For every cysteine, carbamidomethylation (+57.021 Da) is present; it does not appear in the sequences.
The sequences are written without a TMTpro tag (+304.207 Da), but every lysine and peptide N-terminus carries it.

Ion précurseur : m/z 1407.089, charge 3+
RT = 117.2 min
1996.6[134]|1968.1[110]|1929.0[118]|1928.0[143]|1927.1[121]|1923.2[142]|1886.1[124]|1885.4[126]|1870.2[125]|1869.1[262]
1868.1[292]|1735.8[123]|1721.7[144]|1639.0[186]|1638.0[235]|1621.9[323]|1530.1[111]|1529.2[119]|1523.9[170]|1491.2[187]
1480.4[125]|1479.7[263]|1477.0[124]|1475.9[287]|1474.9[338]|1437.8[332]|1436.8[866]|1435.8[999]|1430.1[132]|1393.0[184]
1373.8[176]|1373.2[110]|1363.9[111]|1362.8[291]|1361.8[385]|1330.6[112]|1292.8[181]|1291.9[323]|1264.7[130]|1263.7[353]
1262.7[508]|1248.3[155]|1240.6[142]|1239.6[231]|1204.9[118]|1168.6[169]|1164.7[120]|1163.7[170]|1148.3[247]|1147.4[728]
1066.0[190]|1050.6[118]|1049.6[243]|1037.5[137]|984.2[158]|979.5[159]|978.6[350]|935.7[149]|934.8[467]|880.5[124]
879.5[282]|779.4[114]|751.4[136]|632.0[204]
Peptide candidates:
1. AFVEQVANVVLYSSDYYVKPVAMEEAQEK (very strong)
Modifications: only the fixed ones
Monoisotopic mass: 4218.2380 Da
Share of listed intensity explained: 76%
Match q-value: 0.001
Organism: Homo sapiens
Peak identities: 1435.8 (y10), 1436.8 (y10 isotope), 1147.4 (y14^2+), 1262.7 (b9), 934.8 (y11^2+), 1361.8 (b10), 1263.7 (b9 isotope), 978.6 (b6), 1474.9 (b11), 1291.9 (y17^2+), 1868.1 (y11), 1362.8 (b10 isotope), 1475.9 (b11 isotope), 879.5 (b5), 1479.7 (y20^2+), 1869.1 (y11 isotope), 1049.6 (b7), 1638.0 (b12), 1239.6 (y8), 632.0 (b9^2+), 1491.2 (b21^2+), 1639.0 (b12 isotope), 1393.0 (b19^2+), 1163.7 (b8), 1168.6 (y7), 979.5 (b6 isotope), 984.2 (y12^2+), 1248.3 (y16^2+), 1928.0 (b15 isotope), 1240.6 (y8 isotope), 1037.5 (y6), 751.4 (b4), 1430.1 (y19^2+), 1885.4 (b28^2+), 880.5 (b5 isotope), 1927.1 (b15), 1164.7 (b8 isotope), 1529.2 (y21^2+), 1050.6 (b7 isotope), 1204.9 (y15^2+), 779.4 (y4), 1373.2 (y18^2+)

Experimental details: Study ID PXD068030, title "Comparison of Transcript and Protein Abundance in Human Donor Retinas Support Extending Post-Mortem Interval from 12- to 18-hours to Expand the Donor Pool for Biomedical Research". The material is from Homo sapiens. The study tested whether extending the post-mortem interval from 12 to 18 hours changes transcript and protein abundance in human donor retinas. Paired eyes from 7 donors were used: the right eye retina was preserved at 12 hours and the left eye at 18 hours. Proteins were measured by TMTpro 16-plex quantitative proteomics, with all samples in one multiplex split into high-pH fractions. Sample conditions: material: retina (macular punch inferior to fovea); mixed in multiplex: post-mortem interval 12 h and 18 h, 7 donors; fraction: high pH fraction 40% acetonitrile. Digest: trypsin. Run on Orbitrap Eclipse, fragmented with CID. Low-resolution MS/MS; allow 0.5 m/z on fragment masses.